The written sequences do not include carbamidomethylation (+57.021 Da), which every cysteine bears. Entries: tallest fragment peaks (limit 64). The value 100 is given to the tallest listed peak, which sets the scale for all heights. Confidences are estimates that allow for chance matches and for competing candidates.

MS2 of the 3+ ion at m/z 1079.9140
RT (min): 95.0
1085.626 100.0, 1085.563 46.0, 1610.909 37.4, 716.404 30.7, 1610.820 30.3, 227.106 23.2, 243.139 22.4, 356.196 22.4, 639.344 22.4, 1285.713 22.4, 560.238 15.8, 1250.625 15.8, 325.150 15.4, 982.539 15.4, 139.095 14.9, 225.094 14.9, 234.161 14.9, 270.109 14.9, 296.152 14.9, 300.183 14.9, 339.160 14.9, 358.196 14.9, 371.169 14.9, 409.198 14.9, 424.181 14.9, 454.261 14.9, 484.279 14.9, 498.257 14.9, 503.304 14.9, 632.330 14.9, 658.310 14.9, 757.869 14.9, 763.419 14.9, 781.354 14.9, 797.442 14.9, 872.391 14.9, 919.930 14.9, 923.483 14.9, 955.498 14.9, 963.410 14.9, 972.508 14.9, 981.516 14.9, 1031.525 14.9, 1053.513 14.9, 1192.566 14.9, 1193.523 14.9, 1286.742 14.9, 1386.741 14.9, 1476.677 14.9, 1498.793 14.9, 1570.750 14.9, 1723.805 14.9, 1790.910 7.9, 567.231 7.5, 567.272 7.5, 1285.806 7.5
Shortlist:
- LQNLEFAQSLLNQQPEVTVIQQNVQTVR, 0.90
Theoretical neutral mass: 3236.7153 Da | Explained intensity: 34% | Bonds covered: 8 of 27 | Protein: Periplakin (LOC109045331, A0A8C2CLS7) | Protein's organism: Cyprinus carpio | Measured neutral mass: 3236.720 Da | Stretches of unproven order: L1-Q2, L4-S9, L10-Q14, P15-V17, T18-V19, N23-R28
Ion assignments: 339.160 -> b3-NH3, 356.196 -> b3, 371.169 -> internal NQQ, 716.404 -> y6, 797.442 -> y14-NH3(2+), 955.498 -> y8-NH3, 972.508 -> y8, 1031.525 -> b9, 1085.626 -> y9, 1285.713 -> y11, 1498.793 -> y26(2+), 1610.820 -> b14-NH3, 1610.909 -> y14

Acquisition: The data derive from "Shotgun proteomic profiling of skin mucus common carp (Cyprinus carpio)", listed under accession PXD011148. The biological source of the sample is Cyprinus carpio. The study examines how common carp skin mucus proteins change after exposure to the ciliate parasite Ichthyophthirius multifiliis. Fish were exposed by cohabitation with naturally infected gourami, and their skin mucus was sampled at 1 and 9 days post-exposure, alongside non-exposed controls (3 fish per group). Sample conditions: material: skin mucus; treatment: non-exposed control; group: non-exposed control. The peptides result from digestion with trypsin. The mass spectrometer was TripleTOF 5600.